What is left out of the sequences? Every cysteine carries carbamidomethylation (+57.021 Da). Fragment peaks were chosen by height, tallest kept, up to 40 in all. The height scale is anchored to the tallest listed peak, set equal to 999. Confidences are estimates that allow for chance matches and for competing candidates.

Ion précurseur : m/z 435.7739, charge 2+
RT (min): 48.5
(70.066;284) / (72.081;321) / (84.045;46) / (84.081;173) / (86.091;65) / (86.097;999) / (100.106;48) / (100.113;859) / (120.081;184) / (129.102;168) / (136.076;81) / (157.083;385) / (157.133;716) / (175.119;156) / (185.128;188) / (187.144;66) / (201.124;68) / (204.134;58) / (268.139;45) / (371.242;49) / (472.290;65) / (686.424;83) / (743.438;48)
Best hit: ALTLTPVR 98%
Calculated monoisotopic mass: 869.5335 Da
Explained intensity: 56%
Bond coverage: 4 of 7
Order not fixed by the main ion series: A1-L2, T3-L4, P6-V7
Peak annotations:
* 70.07 = immonium P
* 72.08 = immonium V
* 86.10 = immonium L/I
* 157.13 = a2
* 175.12 = y1
* 185.13 = b2
* 371.24 = y3
* 472.29 = y4
* 686.42 = y6

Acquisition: This sample is of Microbacterium sp. LEw-1055 origin. The digesting enzyme was trypsin. Recorded on Q Exactive HF.